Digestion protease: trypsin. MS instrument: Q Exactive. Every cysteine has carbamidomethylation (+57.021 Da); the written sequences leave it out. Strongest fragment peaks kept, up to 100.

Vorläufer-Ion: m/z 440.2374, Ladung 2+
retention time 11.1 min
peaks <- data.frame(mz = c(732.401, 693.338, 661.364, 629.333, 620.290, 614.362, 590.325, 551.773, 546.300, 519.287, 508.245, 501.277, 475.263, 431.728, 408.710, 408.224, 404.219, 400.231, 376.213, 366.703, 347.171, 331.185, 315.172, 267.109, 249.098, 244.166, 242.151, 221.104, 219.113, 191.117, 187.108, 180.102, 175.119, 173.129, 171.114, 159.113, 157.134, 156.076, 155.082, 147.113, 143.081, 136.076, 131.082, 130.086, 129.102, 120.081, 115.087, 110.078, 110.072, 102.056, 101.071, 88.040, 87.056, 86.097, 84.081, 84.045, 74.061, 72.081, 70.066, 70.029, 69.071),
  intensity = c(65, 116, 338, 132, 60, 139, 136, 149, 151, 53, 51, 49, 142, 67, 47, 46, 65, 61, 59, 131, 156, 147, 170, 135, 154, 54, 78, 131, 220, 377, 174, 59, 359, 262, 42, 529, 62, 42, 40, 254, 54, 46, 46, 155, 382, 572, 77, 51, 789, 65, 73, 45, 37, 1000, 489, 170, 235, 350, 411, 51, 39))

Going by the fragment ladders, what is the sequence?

For the precursor at m/z 440.2374 in charge state 2+, the neutral mass is 878.460 Da.

y series, C-terminal residue first, counted from water plus a proton (19.018):
y1 175.119: +156.101 = R
y 519.287: +344.168 = a gap that this step does not resolve
y 590.325: +71.038 = A
y 661.364: +71.039 = A
y 732.401: +71.037 = A
Gap between the last y ion and the whole peptide (MH+): 147.07 = F

Result: FAAA[344.168 Da]R, incomplete where a mass is shown.

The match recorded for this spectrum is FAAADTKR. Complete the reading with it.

DTK accounts for the 344.168 gap (calc. 344.170).
Total: 878.461 Da calculated, 878.460 Da from the precursor.

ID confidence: 95%
Interpreted peaks:
ion	m/z
T immonium	74.061
K-NH3 immonium	84.081
D immonium	88.040
F immonium	120.081
y1+	175.119
a2+	191.117
b2+	219.113
y6++	331.185
y7++	366.703
precursor-NH3++	431.728
y4-H2O+	501.277
y4+	519.287
y5+	590.325
y6+	661.364
y7+	732.401